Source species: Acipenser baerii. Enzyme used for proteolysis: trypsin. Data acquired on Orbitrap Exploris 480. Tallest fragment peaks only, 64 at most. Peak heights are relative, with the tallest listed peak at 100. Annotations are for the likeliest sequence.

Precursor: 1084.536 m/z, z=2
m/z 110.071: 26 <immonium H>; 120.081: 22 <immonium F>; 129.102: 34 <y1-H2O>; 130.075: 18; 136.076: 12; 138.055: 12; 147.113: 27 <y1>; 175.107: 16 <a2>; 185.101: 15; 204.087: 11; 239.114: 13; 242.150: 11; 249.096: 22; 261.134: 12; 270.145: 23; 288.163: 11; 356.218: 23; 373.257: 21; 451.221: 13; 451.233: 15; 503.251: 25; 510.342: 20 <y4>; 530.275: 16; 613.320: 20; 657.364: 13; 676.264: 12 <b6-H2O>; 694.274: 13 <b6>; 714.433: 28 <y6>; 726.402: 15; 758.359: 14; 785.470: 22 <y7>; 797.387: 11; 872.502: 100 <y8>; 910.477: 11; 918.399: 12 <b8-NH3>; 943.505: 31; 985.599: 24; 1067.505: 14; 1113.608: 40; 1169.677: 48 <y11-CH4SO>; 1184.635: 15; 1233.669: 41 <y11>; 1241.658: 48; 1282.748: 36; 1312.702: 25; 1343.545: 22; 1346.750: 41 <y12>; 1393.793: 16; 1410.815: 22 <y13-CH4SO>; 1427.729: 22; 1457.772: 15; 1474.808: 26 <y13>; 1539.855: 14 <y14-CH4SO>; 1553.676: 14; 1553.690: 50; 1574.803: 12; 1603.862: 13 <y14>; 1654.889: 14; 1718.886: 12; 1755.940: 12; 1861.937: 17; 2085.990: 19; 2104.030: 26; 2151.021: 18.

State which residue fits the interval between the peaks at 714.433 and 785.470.
The observed gap, 71.037, agrees with the residue mass of alanine (A), 71.037.

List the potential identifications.
TTM[Oxidation]TNEQLM[Oxidation]TISAGFHLLK
Posterior probability: 0.99

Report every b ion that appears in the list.
b6.